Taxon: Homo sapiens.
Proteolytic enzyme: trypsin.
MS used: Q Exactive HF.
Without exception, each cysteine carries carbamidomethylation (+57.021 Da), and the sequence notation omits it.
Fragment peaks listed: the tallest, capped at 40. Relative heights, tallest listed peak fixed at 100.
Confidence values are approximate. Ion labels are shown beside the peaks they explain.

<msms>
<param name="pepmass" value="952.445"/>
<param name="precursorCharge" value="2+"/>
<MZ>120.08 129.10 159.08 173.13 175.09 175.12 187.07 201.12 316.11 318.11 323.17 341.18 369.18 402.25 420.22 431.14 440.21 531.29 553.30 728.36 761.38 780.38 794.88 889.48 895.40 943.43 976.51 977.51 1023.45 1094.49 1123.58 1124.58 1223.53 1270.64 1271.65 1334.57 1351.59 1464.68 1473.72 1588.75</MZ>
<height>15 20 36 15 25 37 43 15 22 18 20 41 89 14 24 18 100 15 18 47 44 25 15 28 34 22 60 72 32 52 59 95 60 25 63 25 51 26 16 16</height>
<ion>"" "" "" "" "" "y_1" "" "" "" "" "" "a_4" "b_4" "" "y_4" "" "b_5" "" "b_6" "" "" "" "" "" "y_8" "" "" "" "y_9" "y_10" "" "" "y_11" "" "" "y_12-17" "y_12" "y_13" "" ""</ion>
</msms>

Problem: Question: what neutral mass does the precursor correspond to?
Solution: The neutral mass is 1902.875 Da, from (m/z − 1.00728) × 2.

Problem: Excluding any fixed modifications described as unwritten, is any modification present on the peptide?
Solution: Yes. What should be reported: cyclisation to pyroglutamate on the N-terminus.

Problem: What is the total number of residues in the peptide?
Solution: Length: 18 residues.

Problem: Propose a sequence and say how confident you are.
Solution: [Gln->pyro-Glu]-QGTVALQEAQDTMQGTSR
Est. probability: 98%
Not ruled out: none found

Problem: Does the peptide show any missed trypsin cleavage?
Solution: Zero.